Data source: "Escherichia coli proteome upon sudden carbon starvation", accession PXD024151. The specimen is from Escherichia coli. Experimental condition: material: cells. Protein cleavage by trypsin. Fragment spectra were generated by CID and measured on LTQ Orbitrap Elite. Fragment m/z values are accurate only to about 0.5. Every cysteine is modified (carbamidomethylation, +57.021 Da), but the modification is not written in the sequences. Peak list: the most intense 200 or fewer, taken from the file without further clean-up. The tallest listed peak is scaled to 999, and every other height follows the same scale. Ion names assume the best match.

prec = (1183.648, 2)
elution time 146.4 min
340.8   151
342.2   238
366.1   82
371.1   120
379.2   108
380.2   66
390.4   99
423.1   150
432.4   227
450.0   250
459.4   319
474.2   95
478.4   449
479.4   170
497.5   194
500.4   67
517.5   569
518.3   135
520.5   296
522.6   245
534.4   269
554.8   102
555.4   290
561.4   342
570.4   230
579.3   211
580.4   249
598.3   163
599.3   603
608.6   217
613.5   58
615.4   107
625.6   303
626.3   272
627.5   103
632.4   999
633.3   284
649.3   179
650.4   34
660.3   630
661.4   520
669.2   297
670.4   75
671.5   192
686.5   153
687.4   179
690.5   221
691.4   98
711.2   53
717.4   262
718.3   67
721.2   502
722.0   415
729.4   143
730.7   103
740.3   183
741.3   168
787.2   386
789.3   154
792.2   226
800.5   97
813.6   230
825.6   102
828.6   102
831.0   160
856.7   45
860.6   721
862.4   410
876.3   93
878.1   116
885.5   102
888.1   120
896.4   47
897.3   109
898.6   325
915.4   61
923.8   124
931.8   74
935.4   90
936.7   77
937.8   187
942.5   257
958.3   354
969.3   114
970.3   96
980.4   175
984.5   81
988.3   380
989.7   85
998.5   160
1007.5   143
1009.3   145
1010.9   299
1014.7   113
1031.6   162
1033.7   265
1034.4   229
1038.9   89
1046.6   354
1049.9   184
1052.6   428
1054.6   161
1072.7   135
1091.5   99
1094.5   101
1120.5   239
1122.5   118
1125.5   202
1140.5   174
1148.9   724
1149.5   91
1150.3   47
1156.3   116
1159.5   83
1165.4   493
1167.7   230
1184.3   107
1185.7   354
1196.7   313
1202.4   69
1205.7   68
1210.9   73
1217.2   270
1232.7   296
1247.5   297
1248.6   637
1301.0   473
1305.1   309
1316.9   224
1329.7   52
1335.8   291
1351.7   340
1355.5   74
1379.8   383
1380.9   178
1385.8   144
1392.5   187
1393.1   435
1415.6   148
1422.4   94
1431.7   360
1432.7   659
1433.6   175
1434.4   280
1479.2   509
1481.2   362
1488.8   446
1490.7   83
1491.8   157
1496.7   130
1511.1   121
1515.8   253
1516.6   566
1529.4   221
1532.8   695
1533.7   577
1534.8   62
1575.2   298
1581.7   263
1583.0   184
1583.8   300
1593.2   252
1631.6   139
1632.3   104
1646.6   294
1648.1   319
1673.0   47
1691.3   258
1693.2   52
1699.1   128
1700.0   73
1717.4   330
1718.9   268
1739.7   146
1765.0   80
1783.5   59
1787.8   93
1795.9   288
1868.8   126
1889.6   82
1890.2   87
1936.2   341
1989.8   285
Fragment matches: y4 at 517.5, y10 at 1148.9, y12 at 1431.7, y13 at 1532.8, b4 at 379.2, b5 at 478.4, b6 at 579.3, b10 at 935.4, b16 at 1648.1, b17 at 1718.9, y4-NH3 at 500.4, b6-H2O at 561.4, b7-H2O at 632.4, b5 isotope at 479.4, y4 isotope at 518.3, y13 isotope at 1533.7
Hits:
1) (-17.03)-QPIGVTAAITPWNFPAAMITRK: 99%
Theoretical neutral mass: 2365.2617 Da | Intensity explained: 15% | Backbone bonds with an ion: 9 of 21 | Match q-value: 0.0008 | Protein match: Succinate-semialdehyde dehydrogenase [NADP(+)] GabD (gabD, P25526) | Residues: 145-166 | Taxon: Escherichia coli | Measured neutral mass: 2365.281 Da